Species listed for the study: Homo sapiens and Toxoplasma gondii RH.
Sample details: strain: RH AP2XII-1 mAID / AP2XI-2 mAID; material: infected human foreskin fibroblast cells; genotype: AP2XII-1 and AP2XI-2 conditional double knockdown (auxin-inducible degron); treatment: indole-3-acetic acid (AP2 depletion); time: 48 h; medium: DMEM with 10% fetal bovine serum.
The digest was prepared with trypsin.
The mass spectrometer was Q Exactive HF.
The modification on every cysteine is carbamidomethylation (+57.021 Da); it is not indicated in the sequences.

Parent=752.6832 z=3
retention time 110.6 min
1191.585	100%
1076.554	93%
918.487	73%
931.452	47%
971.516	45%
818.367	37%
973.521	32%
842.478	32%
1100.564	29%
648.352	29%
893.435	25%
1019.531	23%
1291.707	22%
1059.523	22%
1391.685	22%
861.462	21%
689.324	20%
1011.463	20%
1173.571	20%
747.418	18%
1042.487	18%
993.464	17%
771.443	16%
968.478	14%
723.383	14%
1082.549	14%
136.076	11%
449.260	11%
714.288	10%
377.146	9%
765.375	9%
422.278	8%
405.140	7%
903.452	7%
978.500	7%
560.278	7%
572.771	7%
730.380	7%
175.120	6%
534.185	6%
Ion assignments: 175.120: y1 +R, 560.278: y4 +EQQ, 689.324: y5 +E, 818.367: y6 +E, 931.452: y7 +L, 714.288: b6, 1011.463: b9 +PSL, 1042.487: y8-17
Assignment: FDQADHPSLWQLEEEQQR
Estimated confidence: 0.90
Calculated mass: 2255.0243 Da; Explained intensity: 18%; Bond coverage: 7 of 17; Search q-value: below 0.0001; Protein match: Putative ubiquinol cytochrome c oxidoreductase (BN1205_011400, V4ZBR1); Species: Toxoplasma gondii; Measured neutral mass: 2255.028 Da; Order not fixed by the main ion series: F1-H6, P7-L9, W10-Q11, E15-Q17
Another precursor seems to contribute: ISLDGTGNVTCIVR (2+, m/z 752.90): 648.352: y5, 747.418: y6, 861.462: y7, 918.487: y8, 1019.531: y9, 1076.554: y10, 1191.585: y11